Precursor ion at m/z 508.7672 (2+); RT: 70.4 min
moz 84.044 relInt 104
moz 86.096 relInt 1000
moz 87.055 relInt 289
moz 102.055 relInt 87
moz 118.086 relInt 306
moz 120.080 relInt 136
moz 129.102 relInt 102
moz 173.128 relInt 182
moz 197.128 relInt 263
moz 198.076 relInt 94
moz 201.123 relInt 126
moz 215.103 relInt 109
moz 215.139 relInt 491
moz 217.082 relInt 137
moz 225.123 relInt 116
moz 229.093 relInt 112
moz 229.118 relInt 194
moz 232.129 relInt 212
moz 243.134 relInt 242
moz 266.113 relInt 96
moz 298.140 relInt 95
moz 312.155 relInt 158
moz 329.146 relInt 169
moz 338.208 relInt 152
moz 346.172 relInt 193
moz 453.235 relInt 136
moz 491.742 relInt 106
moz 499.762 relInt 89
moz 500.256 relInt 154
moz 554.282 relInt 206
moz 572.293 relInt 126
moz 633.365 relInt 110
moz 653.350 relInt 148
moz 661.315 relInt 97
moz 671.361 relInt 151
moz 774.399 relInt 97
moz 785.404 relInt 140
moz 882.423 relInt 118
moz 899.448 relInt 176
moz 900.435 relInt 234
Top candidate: ELLDTVNNV
P(correct): 0.99
Formula: C43H73N11O17
Calculated mass: 1015.5186 Da
Precursor error: +1.2 ppm
Share of listed intensity explained: 81%
Cleavages seen: 6 of 8
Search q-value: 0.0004
From protein: Programmed cell death protein 10 (PDCD10, Q9BUL8)
Residues: 140-148
Observed mass: 1015.520 Da
Order not fixed by the main ion series: E1-L2, D4-T5
Annotation:
118.086 y1
232.129 y2
346.172 y3
661.315 y6
774.399 y7
243.134 b2
572.293 b5
671.361 b6
785.404 b7
899.448 b8
215.103 y2-NH3
329.146 y3-NH3
225.123 b2-H2O
338.208 b3-H2O
453.235 b4-H2O
554.282 b5-H2O
653.350 b6-H2O
882.423 b8-NH3
102.055 a1
215.139 a2
499.762 parent-H2O^2+
500.256 parent-NH3^2+
173.128 TV-CO internal
201.123 TV internal
217.082 DT internal
229.093 NN internal
229.118 LD internal
84.044 imm(E-H2O)
86.096 imm(L/I)
87.055 imm(N)

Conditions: Sample species: Homo sapiens. Conditions of this sample: run type: fraction series; strain: SK-N-MC expressing HLA-A*02:01; material: cells; health: Ewing sarcoma; treatment: interferon gamma; dose: 100 IU/mL; time: 24 h; extract: HLA class I peptides (bb7.2 immunoprecipitation); fraction: 8. The workflow contained no protease digestion step. The spectra come from Orbitrap Fusion, and fragmentation was by HCD.